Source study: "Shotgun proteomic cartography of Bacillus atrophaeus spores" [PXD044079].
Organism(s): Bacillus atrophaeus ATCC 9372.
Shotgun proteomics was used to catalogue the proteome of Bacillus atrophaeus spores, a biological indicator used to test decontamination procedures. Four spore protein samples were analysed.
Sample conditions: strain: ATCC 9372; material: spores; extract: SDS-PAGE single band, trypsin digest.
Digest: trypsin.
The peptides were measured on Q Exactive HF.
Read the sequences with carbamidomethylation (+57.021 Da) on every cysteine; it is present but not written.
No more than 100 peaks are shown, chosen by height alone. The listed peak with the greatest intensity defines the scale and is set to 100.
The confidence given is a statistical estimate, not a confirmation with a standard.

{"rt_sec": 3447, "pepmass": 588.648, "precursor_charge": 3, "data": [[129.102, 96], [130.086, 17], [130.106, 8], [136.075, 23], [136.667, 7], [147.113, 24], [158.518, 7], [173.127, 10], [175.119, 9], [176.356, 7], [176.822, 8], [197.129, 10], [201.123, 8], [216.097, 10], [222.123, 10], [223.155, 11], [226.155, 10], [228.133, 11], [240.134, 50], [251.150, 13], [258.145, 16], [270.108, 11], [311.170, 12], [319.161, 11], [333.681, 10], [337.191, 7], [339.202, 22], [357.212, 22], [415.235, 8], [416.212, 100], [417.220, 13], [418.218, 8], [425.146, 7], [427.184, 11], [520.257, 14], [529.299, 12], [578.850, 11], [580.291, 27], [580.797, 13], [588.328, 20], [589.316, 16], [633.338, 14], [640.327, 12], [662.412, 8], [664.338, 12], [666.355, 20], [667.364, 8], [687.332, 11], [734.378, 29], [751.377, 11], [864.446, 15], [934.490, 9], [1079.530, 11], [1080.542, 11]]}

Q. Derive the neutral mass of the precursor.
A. That works out to 1762.922 Da: (m/z − 1.00728) × 3.

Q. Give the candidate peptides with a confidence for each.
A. EKVQSLNGEIHIPGDK
Probability: 99%
Other possibilities: none in contention

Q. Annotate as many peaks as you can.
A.
- y1-18, 129.10
- y1-17, 130.09
- y1-18 M+1, 130.11
- y1, 147.11
- internal SL-28, 173.13
- internal SL, 201.12
- internal QS, 216.10
- internal IH-28, 223.16
- internal VQ, 228.13
- b2-18, 240.13
- internal IH, 251.15
- b2, 258.15
- internal PGD, 270.11
- y3, 319.16
- y6^2+, 333.68
- b3-18, 339.20
- b3, 357.21
- y4, 416.21
- y4 M+1, 417.22
- y5, 529.30
- y12^2+, 640.33
- y6, 666.36
- y6 M+1, 667.36
- y10, 1079.53
- y10 M+1, 1080.54

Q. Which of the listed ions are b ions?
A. b2 and b3.

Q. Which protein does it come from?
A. 3-phosphoshikimate 1-carboxyvinyltransferase (aroA, A0ABM5LY41), residues 4 to 19.